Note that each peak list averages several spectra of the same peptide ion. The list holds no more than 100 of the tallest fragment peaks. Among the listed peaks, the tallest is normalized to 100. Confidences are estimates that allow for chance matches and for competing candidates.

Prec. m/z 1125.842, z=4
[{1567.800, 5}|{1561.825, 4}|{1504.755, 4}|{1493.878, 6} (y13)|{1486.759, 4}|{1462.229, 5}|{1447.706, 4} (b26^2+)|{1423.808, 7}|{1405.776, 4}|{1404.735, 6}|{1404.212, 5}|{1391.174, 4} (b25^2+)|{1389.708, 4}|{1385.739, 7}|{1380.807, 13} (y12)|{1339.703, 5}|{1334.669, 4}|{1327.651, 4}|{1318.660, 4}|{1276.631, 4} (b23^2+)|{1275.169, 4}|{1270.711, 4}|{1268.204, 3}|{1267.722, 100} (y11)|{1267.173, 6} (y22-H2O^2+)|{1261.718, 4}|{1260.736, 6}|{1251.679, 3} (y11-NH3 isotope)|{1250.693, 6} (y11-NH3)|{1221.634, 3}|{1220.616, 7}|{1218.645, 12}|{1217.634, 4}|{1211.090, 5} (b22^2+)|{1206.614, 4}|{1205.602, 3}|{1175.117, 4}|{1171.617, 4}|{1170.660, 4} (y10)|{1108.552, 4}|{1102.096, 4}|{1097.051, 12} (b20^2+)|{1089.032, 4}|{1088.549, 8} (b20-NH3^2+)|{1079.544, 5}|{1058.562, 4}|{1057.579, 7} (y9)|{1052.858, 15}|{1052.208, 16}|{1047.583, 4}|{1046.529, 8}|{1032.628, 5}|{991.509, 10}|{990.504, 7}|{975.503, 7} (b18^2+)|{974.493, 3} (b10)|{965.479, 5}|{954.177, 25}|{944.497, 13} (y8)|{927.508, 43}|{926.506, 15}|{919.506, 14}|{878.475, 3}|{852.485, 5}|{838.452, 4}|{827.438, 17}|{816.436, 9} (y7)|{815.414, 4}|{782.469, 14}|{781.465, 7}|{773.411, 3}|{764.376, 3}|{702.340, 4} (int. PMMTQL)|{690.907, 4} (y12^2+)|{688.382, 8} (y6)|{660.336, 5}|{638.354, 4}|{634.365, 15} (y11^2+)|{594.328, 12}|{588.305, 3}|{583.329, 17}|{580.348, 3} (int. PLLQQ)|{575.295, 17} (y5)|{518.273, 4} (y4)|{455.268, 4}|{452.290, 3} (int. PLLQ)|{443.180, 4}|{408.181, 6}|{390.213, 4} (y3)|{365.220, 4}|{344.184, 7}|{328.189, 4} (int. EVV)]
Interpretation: VSTENTTAGLISEVVYREDQPMMTQLLLLPLLQQLGQQSR
Certainty: fairly confident, 90%
Modified residues: none | Elemental formula: C195H327N53O64S2 | Calculated monoisotopic mass: 4499.3404 Da | Share of listed intensity explained: 38% | Source protein: Cell division inhibitor SulA (sulA, P0AFZ5) | Protein's organism: Escherichia coli | Order not fixed by the main ion series: V1-L10, I11-E18, D19-Q20, P21-M22, T24-Q25, Q38-R40

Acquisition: The sample analysed here came from Escherichia coli. Fragmented by HCD.